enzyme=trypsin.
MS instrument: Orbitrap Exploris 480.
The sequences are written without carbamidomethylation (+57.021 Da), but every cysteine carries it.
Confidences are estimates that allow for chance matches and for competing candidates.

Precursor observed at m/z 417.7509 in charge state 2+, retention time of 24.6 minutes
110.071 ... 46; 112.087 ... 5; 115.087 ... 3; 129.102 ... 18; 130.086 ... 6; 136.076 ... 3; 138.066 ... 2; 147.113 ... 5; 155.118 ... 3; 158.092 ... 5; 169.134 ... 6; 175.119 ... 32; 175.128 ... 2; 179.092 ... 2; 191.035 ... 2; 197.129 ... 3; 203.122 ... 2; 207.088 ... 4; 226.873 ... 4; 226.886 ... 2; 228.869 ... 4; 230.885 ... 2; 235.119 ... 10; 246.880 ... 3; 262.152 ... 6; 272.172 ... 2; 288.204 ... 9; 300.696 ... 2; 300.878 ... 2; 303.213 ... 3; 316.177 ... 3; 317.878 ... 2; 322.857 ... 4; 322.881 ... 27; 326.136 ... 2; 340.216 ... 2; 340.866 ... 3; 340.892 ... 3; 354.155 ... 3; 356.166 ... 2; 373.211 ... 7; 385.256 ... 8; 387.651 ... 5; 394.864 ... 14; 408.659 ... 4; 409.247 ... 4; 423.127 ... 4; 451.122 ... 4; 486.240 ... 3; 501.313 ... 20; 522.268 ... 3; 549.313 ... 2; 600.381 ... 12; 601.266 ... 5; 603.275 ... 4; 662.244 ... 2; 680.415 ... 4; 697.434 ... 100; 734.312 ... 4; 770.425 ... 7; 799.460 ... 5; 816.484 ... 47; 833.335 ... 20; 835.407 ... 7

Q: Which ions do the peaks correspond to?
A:
175.119 y1 +R
272.172 y2 +P
501.313 y4 +TK
600.381 y5 +V
300.696 y5^2+
697.434 y6 +P
235.119 b2 +HP
158.092 y1-17
680.415 y6-17
340.216 y6-18^2+
316.177 b3-18
169.134 int PV-28
197.129 int PV
110.071 immonium H
112.087 immonium R-17

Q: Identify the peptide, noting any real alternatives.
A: HPVTKPR (very likely)